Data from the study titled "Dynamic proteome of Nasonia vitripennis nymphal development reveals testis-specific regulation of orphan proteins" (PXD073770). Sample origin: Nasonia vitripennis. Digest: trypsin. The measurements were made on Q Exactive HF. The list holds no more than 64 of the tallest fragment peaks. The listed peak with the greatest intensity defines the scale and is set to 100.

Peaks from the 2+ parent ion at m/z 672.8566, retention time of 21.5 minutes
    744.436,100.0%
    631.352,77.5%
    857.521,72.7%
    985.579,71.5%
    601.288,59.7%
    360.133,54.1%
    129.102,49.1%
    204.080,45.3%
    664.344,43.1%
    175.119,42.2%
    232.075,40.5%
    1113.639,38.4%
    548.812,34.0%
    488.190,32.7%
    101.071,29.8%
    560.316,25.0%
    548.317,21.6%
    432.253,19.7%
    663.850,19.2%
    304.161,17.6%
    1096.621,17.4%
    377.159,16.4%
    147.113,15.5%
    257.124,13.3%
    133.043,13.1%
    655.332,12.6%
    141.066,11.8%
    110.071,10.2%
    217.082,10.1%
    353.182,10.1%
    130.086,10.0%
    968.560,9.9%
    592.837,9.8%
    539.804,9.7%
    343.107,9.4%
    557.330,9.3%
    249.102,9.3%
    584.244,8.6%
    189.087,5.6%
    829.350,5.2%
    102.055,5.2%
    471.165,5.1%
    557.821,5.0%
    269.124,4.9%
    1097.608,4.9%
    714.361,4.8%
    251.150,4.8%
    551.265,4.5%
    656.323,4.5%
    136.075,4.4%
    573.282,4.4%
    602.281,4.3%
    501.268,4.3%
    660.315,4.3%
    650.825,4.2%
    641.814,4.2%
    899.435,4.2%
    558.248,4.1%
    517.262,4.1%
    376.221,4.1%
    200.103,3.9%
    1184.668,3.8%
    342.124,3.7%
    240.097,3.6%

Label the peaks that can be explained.
175.119 is y1 | 304.161 is y2 | 432.253 is y3 | 560.316 is y4 | 631.352 is y5 | 744.436 is y6 | 857.521 is y7 | 985.579 is y8 | 1113.639 is y9 | 1184.668 is y10 | 592.837 is y10^2 | 232.075 is b2 | 360.133 is b3 | 488.190 is b4 | 714.361 is b6 | 968.560 is y8-17 | 1096.621 is y9-17 | 548.317 is y9-18^2 | 548.812 is y9-17^2 | 342.124 is b3-18 | 343.107 is b3-17 | 471.165 is b4-17 | 584.244 is b5-17 | 133.043 is a1 | 204.080 is a2 | 663.850 is precursor-18^2 | 664.344 is precursor-17^2 | 200.103 is int AQ | 257.124 is int QQ | 101.071 is Imm-Q | 102.055 is Imm-E

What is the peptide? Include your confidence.
1. C[+57.0215]AQQLLAQKER: very high, 99%

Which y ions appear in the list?
y1, y2, y3, y4, y5, y6, y7, y8, y9 and y10.

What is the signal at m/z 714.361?
m/z 714.361 is due to b6, that is, the first 6 residues (CAQQLL), charge 1+.

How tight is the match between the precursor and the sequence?
The calculated m/z is 672.8563, so the error is +0.5 ppm.

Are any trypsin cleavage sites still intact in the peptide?
Yes; the enzyme missed 1, after K9.